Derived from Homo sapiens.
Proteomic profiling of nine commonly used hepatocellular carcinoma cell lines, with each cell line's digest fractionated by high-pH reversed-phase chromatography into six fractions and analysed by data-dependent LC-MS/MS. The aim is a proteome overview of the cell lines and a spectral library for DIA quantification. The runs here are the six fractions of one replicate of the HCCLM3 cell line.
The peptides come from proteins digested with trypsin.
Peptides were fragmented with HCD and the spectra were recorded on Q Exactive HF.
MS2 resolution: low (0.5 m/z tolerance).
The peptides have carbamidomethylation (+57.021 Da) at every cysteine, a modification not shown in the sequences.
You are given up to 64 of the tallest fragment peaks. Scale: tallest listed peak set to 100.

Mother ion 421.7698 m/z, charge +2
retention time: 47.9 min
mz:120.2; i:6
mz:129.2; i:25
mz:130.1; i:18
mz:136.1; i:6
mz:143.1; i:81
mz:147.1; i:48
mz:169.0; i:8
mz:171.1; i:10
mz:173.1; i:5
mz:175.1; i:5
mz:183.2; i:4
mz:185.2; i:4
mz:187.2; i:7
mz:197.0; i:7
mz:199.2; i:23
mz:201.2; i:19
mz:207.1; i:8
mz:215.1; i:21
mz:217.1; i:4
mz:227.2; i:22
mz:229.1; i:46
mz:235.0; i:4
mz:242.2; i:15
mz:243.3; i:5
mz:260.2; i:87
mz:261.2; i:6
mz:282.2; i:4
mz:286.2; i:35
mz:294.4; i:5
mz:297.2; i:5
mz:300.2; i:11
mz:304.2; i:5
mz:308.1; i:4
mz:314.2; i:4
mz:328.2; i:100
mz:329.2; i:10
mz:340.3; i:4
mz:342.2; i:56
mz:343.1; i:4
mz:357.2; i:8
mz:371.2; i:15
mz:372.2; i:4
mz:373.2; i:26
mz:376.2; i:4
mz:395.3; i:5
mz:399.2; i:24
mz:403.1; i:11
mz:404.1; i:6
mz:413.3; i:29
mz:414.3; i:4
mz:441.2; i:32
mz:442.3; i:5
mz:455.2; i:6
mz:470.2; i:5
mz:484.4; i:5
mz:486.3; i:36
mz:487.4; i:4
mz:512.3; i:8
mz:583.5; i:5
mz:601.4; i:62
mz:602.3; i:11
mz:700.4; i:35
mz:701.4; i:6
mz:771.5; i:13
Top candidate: AAVDLIIK 99%
PTMs: none; Molecular formula: C39H71N9O11; Precursor mass error: -2.7 ppm; Matched intensity: 42%; Bonds covered: 7 of 7; Protein match: Fatty acid synthase (FASN, P49327); Protein's organism: Homo sapiens; Termini: one end was not made by the enzyme; Stretches of unproven order: none
Identified fragments: {"y1": 147.1, "y2": 260.2, "y3": 373.2, "y4": 486.3, "y5": 601.4, "y6": 700.4, "y7": 771.5, "b2": 143.1, "b3": 242.2, "b4": 357.2, "b5": 470.2, "y1-H2O": 129.2, "y4 isotope": 487.4, "y5 isotope": 602.3, "y6 isotope": 701.4}